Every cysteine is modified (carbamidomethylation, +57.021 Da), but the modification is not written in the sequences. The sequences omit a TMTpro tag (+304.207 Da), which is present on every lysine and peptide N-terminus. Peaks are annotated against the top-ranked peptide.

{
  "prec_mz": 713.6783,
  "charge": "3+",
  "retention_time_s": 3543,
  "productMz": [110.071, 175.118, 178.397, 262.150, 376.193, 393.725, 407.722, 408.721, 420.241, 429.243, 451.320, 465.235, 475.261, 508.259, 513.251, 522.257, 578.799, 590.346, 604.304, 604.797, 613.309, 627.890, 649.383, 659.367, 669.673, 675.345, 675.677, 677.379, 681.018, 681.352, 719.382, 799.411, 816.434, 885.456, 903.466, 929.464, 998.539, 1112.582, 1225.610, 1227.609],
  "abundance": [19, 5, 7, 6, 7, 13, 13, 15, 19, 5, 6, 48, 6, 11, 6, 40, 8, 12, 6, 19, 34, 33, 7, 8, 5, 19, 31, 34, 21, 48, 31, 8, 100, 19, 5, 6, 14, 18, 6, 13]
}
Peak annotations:
- imm. H, 110.071
- y1, 175.118
- y2, 262.150
- y3, 376.193
- b5 2+, 407.722
- y7 2+, 408.721
- b1, 420.241
- b6 2+, 465.235
- y4, 475.261
- b7-H2O 2+, 513.251
- b7 2+, 522.257
- b8 2+, 578.799
- b3, 590.346
- b9-H3PO4 2+, 613.309
- a4, 649.383
- b4-H2O, 659.367
- b4, 677.379
- p-H3PO4 3+, 681.018
- p-H3PO4 3+ isotope, 681.352
- y6, 719.382
- y7-NH3, 799.411
- y7, 816.434
- y8-H3PO4, 885.456
- b6, 929.464
- y9-H3PO4, 998.539
- y10-H3PO4, 1112.582
- b9-H3PO4, 1225.610
- y11-H3PO4, 1227.609
Top candidate: DLGSHDNLS[+79.9663]PPFVNSR
Assignment confidence: 0.99
Formula: C83[13C]7H141N24[15N]2O32P | Theoretical neutral mass: 2138.0118 Da | Mass error: +0.6 ppm | Matched intensity: 78% | Source protein: Transcription factor 4 (TCF4, P15884) | Residues: 84-99 | Protein's organism: Homo sapiens | Precursor neutral mass: 2138.013 Da

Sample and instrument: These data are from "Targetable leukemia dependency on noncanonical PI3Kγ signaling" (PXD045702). The sample derives from Homo sapiens. Experimental condition: extract: phosphopeptide enrichment (Fe-NTA). Digestion of the proteins employed trypsin. For these measurements the instrument was Orbitrap Fusion Lumos and fragmentation was done by HCD.